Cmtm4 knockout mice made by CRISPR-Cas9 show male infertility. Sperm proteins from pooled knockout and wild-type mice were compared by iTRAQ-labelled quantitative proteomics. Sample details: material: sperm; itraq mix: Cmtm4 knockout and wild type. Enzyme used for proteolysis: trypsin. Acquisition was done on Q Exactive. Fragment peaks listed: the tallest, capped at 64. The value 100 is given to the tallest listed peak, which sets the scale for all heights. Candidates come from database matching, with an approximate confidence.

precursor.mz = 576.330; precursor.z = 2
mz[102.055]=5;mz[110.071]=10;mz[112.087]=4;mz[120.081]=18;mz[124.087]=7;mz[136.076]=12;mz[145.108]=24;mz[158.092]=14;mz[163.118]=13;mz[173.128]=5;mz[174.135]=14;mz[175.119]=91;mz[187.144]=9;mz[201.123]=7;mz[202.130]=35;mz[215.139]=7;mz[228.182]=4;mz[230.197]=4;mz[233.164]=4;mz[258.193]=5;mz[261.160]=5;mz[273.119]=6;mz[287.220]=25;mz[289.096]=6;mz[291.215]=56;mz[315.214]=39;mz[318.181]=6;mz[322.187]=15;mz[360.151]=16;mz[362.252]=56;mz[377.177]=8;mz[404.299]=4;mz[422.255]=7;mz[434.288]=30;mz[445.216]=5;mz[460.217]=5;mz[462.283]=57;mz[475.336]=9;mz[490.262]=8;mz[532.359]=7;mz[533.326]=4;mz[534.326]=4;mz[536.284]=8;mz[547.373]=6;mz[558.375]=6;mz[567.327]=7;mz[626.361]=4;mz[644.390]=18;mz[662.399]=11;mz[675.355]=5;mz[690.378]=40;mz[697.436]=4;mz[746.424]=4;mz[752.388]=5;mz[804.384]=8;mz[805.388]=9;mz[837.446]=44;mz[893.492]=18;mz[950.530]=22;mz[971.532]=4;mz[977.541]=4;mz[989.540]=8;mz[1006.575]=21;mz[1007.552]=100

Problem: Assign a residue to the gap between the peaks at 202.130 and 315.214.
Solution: Observed 113.084, residue mass 113.084, matched to leucine or isoleucine (L/I).

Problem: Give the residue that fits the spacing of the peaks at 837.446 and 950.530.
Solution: The match is leucine or isoleucine (L/I): gap 113.084, residue mass 113.084.

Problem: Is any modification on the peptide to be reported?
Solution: Yes, an iTRAQ 4-plex tag on the N-terminus.

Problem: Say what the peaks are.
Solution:
y1 +R	175.119
y3 +SD	377.177
y4 +I	490.262
y6 +IS	690.378
y7 +F	837.446
y8 +L	950.530
b1 +(itraq4)-G	202.130
b2 +L	315.214
b3 +F	462.283
b5 +IS	662.399
b8 +ISD	977.541
y1-NH3	158.092
y2-NH3	273.119
y3-NH3	360.151
b5-H2O	644.390
a1	174.135
a2	287.220
a3	434.288
prec-H2O++	567.327
internal IS-CO	173.128
internal IS	201.123
internal LF-CO	233.164
internal LF	261.160
imm. R-NH3	112.087
imm. F	120.081
cleaved tag	145.108

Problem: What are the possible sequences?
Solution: (itraq4)-GLFISISDR (0.99)